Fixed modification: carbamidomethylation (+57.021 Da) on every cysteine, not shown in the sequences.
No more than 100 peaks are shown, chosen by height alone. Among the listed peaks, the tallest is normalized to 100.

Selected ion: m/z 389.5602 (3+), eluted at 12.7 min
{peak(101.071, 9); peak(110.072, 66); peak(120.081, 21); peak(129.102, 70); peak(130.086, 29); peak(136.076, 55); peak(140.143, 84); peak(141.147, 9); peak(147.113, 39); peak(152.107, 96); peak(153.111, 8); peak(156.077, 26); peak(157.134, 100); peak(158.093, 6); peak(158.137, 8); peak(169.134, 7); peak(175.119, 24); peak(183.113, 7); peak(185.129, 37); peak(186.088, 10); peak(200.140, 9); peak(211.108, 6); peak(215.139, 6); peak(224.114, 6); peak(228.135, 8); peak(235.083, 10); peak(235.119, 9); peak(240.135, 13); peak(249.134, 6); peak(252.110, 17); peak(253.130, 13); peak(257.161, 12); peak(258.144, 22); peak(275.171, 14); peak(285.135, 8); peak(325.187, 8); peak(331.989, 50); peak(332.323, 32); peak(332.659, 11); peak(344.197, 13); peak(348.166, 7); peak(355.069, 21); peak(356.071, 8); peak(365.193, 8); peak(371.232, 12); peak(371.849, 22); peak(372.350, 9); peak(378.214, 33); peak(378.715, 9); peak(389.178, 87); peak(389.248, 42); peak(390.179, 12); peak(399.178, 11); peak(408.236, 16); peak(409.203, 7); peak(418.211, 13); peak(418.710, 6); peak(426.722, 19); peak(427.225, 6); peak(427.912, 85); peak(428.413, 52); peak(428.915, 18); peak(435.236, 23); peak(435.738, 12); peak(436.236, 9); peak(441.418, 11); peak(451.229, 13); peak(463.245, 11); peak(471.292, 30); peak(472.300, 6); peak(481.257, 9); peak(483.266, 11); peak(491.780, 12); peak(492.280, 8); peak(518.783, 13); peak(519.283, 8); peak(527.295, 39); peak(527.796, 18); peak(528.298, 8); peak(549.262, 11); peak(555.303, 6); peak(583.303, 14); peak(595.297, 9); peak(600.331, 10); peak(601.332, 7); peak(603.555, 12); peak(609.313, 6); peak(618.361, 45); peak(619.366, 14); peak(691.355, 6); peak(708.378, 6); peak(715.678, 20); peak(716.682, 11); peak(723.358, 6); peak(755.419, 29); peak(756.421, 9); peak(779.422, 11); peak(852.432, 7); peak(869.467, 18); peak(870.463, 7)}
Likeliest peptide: IALNHFK[Crotonyl]QK
Probability: 90%
Modifications: crotonylation on K7 | Formula: C55H87N15O13 | Monoisotopic mass: 1165.6608 Da | Intensity explained: 43% | Backbone bonds with an ion: 8 of 8 | Protein's organism: Escherichia coli | Peptide ends: one end was not made by the enzyme | Residues whose order the peaks leave open: none
Explained peaks:
ion	m/z
immonium Q	101.071
immonium H	110.072
immonium F	120.081
y1-H2O+	129.102
y1-NH3+	130.086
y1+	147.113
a2+	157.134
a2+ 13C	158.137
b2+	185.129
y2-H2O+	257.161
y2-NH3+	258.144
y2+	275.171
internal LNH	365.193
y5++	378.214
y5++ 13C	378.715
internal NHF	399.178
y6-NH3++	426.722
y6-NH3++ 13C	427.225
y6++	435.236
y6++ 13C	435.738
y6++ 13C2	436.236
y3+	471.292
internal HFK[Crotonyl]	481.257
y7-NH3++	483.266
y7++	491.780
y7++ 13C	492.280
y8-NH3++	518.783
y8-NH3++ 13C	519.283
y8++	527.295
y8++ 13C	527.796
y8++ 13C2	528.298
internal NHFK[Crotonyl]	595.297
internal HFK[Crotonyl]Q	609.313
y4+	618.361
y4+ 13C	619.366
y5+	755.419
y5+ 13C	756.421
y6-NH3+	852.432
y6+	869.467
y6+ 13C	870.463

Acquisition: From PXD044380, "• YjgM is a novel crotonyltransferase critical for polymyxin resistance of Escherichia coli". Sample origin: Escherichia coli. Proteolytic enzyme: trypsin. Data were collected with HCD fragmentation on Q Exactive.